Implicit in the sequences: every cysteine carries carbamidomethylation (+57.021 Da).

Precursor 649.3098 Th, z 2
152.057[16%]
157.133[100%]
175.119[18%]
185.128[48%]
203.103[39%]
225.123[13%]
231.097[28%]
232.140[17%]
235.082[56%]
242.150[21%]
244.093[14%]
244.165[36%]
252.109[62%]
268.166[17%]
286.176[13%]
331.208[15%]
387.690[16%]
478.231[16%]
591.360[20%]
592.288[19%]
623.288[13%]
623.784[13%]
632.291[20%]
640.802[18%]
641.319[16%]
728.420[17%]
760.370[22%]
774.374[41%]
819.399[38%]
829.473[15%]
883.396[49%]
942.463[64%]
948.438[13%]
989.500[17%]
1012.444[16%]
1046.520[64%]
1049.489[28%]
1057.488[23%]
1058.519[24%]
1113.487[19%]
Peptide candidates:
1) NHGCTHFIVGR (0.90)
Modified residues: only the fixed ones | Chemical formula: C55H84N20O15S | Calculated mass: 1296.6146 Da | Backbone bonds with an ion: 9 of 10 | Neutral mass: 1296.605 Da | Stretches of unproven order: F7-I8
What each peak is: y1 (175.119), y2 (232.140), b2-17 (235.082), b2 (252.109), y3 (331.208), y5 (591.360), y10^2+ (592.288), precursor-17^2+ (640.802), y6 (728.420), y7 (829.473), y8 (989.500), y9 (1046.520)
Likely interfering peptide: AITEGGYQSM(+15.99)PK (2+, m/z 649.31): b2 (185.128), y2 (244.165), b3 (286.176), y4 (478.231), y8 (883.396), y9 (1012.444), y10 (1113.487)

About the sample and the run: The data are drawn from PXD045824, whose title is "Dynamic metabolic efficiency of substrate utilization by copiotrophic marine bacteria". Species in the dataset: Alteromonas macleodii and Ruegeria pomeroyi DSS-3. Experimental condition: strain: DSS-3; material: cells; medium: glucose + acetate. The sample was digested using trypsin. Instrument used: Orbitrap Fusion.